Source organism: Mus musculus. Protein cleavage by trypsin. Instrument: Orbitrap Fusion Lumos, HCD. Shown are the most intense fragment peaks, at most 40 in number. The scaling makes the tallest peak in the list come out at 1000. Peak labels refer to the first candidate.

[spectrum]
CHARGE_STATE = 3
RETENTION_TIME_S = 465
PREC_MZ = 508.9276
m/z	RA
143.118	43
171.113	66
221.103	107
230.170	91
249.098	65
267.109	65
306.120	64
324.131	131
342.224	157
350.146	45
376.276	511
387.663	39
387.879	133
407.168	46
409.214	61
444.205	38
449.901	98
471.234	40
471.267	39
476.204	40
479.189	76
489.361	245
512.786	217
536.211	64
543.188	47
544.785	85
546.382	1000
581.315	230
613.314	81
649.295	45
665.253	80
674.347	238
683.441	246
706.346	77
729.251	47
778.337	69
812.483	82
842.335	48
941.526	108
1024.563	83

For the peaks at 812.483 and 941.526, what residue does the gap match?
Between the peaks lies a gap of 129.043, matching glutamate (E), for which the residue mass is 129.043.

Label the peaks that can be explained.
* 376.276 = y1
* 489.361 = y2
* 546.382 = y3
* 683.441 = y4
* 342.224 = y4++
* 812.483 = y5
* 941.526 = y6
* 471.267 = y6++
* 544.785 = y7++
* 613.314 = y8++
* 409.214 = y8+++
* 706.346 = y10++
* 471.234 = y10+++
* 171.113 = b2
* 842.335 = b7
* 1024.563 = y7-CH4SO
* 512.786 = y7-CH4SO++
* 581.315 = y8-CH4SO++
* 674.347 = y10-CH4SO++
* 649.295 = b6-CH4SO
* 778.337 = b7-CH4SO
* 143.118 = a2
* 249.098 = internal EH-H2O
* 267.109 = internal EH
* 306.120 = internal GEH-H2O
* 324.131 = internal GEH
* 543.188 = internal EHM(+15.99)E
* 230.170 = tag ion

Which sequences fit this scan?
{"IGEHM(+15.99)EEHGIK(+229.16)": "99%"}